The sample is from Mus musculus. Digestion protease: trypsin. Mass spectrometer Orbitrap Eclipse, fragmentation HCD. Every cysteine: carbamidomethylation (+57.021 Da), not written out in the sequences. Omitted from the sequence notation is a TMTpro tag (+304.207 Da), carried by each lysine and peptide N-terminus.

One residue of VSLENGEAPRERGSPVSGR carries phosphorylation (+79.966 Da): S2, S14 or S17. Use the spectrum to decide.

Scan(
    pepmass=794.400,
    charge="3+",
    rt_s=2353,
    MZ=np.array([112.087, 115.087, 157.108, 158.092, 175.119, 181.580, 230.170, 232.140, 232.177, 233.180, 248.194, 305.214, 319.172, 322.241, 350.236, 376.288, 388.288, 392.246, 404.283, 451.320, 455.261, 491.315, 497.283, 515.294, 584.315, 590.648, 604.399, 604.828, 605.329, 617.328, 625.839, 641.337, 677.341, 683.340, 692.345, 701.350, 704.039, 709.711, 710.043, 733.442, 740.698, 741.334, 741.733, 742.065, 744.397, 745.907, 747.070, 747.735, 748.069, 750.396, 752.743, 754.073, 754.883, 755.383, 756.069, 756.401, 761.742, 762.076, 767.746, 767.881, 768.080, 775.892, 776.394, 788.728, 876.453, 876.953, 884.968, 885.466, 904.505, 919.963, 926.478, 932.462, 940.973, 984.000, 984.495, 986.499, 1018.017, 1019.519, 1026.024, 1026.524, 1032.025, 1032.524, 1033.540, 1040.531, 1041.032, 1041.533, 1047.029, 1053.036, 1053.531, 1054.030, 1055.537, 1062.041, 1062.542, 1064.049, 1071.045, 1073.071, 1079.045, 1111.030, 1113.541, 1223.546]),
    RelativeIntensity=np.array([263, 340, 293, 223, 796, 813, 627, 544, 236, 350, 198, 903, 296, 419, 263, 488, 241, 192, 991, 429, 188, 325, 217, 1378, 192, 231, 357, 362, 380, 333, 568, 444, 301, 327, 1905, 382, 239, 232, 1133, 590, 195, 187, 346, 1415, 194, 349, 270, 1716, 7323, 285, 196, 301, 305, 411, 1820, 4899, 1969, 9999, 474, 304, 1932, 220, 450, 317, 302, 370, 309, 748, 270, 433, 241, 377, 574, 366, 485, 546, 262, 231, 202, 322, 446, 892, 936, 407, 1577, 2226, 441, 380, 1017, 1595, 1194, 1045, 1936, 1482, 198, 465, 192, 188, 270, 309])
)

So it is S14: VSLENGEAPRERGS(+79.97)PVSGR. The assignment to S14 agrees with y3 at 319.172, y5 at 515.294 and b16^2+ at 1032.025, while the assignment to S17 does not. The fragment evidence, b3 at 604.399, b4 at 733.442 and b7 at 1033.540, agrees with S14 but not with S2.

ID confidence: 0.99
Assigned peaks: 112.087 immonium R-NH3, 157.108 y1-H2O, 158.092 y1-NH3, 175.119 y1, 232.140 y2, 305.214 intact tag, 319.172 y3, 376.288 a1, 404.283 b1, 491.315 b2, 497.283 y5-H2O, 515.294 y5, 584.315 y6-H3PO4, 604.399 b3, 625.839 y12-H3PO4^2+, 641.337 y7-H3PO4, 733.442 b4, 761.742 precursor-H3PO4^3+, 775.892 y15-H3PO4^2+, 788.728 precursor-NH3^3+, 884.968 b14-H3PO4^2+, 904.505 b6, 926.478 y9-H3PO4, 1032.025 b16^2+, 1032.524 b16^2+ isotope, 1033.540 b7